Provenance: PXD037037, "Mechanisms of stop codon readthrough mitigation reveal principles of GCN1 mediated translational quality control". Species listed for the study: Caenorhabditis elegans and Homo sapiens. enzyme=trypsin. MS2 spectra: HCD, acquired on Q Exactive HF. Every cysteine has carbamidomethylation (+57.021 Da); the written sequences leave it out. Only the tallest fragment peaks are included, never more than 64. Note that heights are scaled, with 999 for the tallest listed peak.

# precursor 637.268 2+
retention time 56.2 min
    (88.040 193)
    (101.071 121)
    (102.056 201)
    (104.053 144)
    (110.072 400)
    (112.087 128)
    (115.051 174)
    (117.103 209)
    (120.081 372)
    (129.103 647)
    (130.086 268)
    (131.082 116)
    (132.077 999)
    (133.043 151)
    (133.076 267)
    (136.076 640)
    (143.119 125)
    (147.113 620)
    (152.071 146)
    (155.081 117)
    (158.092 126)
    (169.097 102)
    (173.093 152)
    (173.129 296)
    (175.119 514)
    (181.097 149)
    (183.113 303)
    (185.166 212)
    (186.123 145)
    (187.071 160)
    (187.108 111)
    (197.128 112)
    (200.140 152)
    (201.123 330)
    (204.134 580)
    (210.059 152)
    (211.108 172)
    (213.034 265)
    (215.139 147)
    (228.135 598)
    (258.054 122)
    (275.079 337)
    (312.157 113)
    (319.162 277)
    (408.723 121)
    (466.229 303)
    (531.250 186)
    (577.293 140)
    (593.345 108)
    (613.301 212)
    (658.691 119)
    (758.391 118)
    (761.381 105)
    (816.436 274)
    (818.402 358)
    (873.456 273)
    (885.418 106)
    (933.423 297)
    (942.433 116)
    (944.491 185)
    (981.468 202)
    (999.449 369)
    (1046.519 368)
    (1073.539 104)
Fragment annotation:
* 88.040 = D immonium
* 120.081 = F immonium
* 129.103 = y(1)-H2O
* 130.086 = y(1)-NH3
* 133.043 = C(cam) immonium
* 147.113 = y(1)
* 186.123 = y(2)-H2O
* 187.108 = y(2)-NH3
* 204.134 = y(2)
* 258.054 = b(2)-NH3
* 275.079 = b(2)
* 319.162 = y(3)
* 466.229 = y(4)
* 613.301 = y(5)
* 885.418 = y(8)
* 942.433 = y(9)
* 999.449 = y(10)
Potential peptides: {"NCGGGNTFFDGK": "very strong, 99%"}
Modified residues: only the fixed ones
Formula: C53H76N16O19S
Matched intensity: 31%
Bond coverage: 8 of 11
Source protein: Secreted protein (CELE_ZC373.2, Q23258)
Protein positions: 92-103
Protein's organism: Caenorhabditis elegans
Neutral mass: 1272.521 Da
Looks chimeric with: VQIDGPSSDVTR, charge 2, m/z 637.32; its peaks: y(1) 175.119, b(2) 228.135, y(5) 577.293, y(7) 761.381, y(8) 818.402, y(9) 933.423, y(10) 1046.519